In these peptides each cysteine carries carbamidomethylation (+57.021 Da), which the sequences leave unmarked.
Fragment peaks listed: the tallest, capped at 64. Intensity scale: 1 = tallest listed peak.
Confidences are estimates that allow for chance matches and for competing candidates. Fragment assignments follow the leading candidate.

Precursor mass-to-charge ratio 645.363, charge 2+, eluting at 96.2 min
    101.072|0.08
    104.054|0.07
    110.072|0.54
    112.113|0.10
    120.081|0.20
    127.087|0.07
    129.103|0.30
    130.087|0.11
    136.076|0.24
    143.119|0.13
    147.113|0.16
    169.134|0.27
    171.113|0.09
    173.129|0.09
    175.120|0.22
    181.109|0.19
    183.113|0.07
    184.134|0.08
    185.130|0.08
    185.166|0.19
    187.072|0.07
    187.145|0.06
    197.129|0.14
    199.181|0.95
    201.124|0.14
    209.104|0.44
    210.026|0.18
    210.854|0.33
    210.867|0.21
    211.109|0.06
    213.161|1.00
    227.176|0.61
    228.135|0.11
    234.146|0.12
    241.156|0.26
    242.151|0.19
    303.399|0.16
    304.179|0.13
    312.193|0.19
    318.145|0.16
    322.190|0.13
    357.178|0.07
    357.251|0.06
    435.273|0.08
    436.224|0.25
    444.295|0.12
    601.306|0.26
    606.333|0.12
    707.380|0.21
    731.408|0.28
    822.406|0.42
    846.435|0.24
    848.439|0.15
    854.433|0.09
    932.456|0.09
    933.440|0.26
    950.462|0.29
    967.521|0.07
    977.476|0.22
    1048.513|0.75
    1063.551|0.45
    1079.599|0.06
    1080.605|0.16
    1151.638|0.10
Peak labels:
a2: 199.18
b2: 227.18
y10: 1063.55
y8: 822.41
y1-18: 129.10
y9: 950.46
y9-17: 933.44
y4: 436.22
y7: 707.38
y1: 147.11
y6: 606.33
internal GIG: 228.14
y1-17: 130.09
y9-18: 932.46
imm(Q): 101.07
internal IQD: 357.18
imm(M): 104.05
Top hit: LIIQDTGIGMTK (confident)
Theoretical neutral mass: 1288.7061 Da | Matched intensity: 33% | Backbone bonds with an ion: 7 of 11 | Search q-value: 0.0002 | Observed mass: 1288.711 Da

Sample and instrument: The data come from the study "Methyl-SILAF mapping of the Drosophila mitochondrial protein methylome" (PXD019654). The sample was taken from Drosophila melanogaster. The sample was digested using trypsin. Spectra were acquired by HCD fragmentation.